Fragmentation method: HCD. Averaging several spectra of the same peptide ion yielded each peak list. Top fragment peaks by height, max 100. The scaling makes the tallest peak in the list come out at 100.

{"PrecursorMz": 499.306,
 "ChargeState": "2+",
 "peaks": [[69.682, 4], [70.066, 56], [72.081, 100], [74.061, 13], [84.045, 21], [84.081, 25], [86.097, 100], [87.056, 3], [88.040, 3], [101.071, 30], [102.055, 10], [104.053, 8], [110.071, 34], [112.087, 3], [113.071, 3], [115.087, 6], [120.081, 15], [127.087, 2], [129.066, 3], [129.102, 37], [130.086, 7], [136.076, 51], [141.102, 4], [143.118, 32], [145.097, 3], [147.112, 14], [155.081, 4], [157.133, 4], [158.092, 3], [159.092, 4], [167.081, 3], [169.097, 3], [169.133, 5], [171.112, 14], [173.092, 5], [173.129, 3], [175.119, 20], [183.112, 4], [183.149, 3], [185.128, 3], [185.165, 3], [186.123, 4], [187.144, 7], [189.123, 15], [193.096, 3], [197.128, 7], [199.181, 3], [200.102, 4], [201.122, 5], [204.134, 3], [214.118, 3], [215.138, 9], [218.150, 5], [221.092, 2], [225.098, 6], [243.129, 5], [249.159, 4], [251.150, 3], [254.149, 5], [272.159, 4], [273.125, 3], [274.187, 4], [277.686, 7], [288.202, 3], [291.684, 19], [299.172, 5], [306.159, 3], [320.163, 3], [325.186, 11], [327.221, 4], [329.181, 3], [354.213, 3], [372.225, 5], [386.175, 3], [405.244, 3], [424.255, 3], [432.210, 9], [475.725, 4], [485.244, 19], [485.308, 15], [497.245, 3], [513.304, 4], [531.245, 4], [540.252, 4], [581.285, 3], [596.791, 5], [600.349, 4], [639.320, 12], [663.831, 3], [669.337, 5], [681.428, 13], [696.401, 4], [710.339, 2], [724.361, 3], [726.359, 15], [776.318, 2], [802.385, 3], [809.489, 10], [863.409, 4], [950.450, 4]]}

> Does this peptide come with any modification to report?
No, there is none to report.

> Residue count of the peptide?
Residue count: 10.

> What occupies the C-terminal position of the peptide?
Alanine, symbol A.

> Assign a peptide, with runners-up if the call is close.
1. TAKAIPVQVA	very high

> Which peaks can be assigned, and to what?
70.066 (P immonium), 72.081 (V immonium), 74.061 (a(1)), 84.045 (Q-NH3 immonium), 84.081 (K-NH3 immonium), 86.097 (L/I immonium), 101.071 (Q immonium), 145.097 (a(2)), 155.081 (b(2)-H2O), 171.112 (y(2)-H2O), 173.092 (b(2)), 189.123 (y(2)), 291.684 (b(6) 2+), 299.172 (y(3)-H2O), 325.186 (PVQ internal), 354.213 (b(4)-H2O), 372.225 (b(4)), 405.244 (b(8) 2+), 424.255 (PVQV internal), 485.308 (b(5)), 513.304 (y(5)), 681.428 (b(7)), 809.489 (b(8))

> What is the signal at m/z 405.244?
m/z 405.244 represents b(8) 2+, namely the first 8 residues (TAKAIPVQ), charge 2+.

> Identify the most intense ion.
The peak at m/z 86.097 is L/I immonium: the immonium ion of leucine or isoleucine.